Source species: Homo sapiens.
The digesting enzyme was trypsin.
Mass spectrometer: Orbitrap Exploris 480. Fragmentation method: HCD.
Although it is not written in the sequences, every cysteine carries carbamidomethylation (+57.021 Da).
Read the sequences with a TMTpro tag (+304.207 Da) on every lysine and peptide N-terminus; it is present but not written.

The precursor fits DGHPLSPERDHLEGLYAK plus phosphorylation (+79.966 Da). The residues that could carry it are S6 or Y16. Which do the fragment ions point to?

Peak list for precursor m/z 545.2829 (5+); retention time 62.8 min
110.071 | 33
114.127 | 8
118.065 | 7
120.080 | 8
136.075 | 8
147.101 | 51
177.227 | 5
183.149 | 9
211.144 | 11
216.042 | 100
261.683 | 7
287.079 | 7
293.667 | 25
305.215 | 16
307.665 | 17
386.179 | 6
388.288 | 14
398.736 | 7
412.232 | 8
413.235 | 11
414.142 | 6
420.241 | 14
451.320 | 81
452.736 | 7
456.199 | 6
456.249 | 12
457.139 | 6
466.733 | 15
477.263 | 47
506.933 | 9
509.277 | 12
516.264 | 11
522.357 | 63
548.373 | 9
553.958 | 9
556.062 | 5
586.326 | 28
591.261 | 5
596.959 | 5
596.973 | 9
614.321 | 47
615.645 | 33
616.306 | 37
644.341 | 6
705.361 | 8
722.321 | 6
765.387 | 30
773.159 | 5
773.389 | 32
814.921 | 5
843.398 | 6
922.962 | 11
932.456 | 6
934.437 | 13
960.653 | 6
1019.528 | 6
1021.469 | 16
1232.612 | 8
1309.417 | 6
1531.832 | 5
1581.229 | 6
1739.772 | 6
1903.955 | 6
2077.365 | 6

The site turns out to be Y16: DGHPLSPERDHLEGLY[Phospho]AK. Y16 fits b14+++ at 615.645, y3 at 765.387 and b11++ at 773.389; the alternative, S6, fails to.

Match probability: 99%
Peaks accounted for:
- imm H, 110.071
- imm Y, 136.075
- PL-CO internal, 183.149
- PL internal, 211.144
- imm Y(ph), 216.042
- y2++, 261.683
- tag ion, 305.215
- b3++, 307.665
- GLY[Phospho] internal, 414.142
- b1, 420.241
- y1, 451.320
- b6++, 456.249
- b2, 477.263
- y2, 522.357
- a3, 586.326
- b3, 614.321
- b14+++, 615.645
- y3, 765.387
- b11++, 773.389
- b14++, 922.962